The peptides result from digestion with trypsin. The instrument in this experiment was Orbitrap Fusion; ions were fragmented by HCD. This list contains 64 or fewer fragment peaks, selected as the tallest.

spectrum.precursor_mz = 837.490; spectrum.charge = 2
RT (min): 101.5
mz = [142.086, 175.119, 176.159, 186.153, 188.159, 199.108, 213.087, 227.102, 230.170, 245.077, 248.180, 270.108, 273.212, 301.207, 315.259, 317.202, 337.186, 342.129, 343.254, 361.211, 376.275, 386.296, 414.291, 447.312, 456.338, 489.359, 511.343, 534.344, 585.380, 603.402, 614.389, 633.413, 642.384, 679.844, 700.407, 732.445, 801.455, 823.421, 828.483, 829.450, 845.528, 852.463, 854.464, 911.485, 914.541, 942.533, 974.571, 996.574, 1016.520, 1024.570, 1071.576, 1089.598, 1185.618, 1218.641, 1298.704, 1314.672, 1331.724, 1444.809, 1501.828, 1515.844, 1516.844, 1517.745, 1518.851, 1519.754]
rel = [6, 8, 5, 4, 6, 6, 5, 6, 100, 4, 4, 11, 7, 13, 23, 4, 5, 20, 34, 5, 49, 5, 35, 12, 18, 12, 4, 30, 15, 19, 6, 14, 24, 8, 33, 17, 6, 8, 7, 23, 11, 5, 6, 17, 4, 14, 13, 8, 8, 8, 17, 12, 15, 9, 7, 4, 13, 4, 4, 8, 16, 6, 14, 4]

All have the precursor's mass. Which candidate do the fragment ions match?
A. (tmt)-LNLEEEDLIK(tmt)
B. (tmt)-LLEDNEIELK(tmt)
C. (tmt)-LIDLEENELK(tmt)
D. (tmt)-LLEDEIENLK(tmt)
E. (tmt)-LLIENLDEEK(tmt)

D, i.e. (tmt)-LLEDEIENLK(tmt). Count of matched b and y ions: 6 for A, 12 for B, 10 for C, 18 for D and 6 for E.

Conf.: confident
Assigned peaks: 230.170 (intact tag) | 245.077 (internal-ED) | 315.259 (a1) | 343.254 (b1) | 376.275 (y1) | 456.338 (b2) | 489.359 (y2) | 585.380 (b3) | 603.402 (y3) | 700.407 (b4) | 732.445 (y4) | 801.455 (a5) | 828.483 (prec-H2O(2+)) | 829.450 (b5) | 845.528 (y5) | 914.541 (a6) | 942.533 (b6) | 974.571 (y6) | 1071.576 (b7) | 1089.598 (y7) | 1185.618 (b8) | 1218.641 (y8) | 1298.704 (b9) | 1331.724 (y9)